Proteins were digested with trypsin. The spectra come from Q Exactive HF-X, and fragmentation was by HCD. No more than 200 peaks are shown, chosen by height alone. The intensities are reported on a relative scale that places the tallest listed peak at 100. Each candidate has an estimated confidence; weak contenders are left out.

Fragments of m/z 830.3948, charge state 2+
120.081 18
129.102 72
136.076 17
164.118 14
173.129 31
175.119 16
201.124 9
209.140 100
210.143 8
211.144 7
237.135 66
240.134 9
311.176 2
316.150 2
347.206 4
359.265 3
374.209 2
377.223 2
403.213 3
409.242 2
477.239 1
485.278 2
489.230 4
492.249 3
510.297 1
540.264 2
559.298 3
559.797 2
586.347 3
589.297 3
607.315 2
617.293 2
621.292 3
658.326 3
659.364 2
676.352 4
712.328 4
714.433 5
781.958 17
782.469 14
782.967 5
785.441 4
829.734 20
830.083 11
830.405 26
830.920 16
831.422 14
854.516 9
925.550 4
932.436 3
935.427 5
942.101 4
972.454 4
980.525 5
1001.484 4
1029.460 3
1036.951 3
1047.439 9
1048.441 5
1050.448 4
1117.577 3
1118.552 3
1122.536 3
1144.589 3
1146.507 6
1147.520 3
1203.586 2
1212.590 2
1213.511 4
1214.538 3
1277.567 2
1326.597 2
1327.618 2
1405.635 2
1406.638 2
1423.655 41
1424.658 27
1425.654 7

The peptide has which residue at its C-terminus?
That is lysine (K).

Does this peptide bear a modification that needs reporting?
Nope.

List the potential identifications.
HVPLYDQWEDVMK
Probability: 99%

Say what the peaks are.
y1-H2O+ = 129.10, immonium Y = 136.08, a2+ = 209.14, a2+ isotope = 210.14, int. PL = 211.14, b2+ = 237.14, int. PLY = 374.21, y3+ = 377.22, int. PLYD = 489.23, y4+ = 492.25, int. PLYDQ = 617.29, y5+ = 621.29, y11++ = 712.33, y7+ = 935.43, y8+ = 1050.45, y9+ = 1213.51, y10+ = 1326.60, y11-H2O+ = 1405.64, y11-NH3+ = 1406.64, y11+ = 1423.66, y11+ isotope = 1424.66, y11+ 2nd isotope = 1425.65

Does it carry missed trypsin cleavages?
There are none.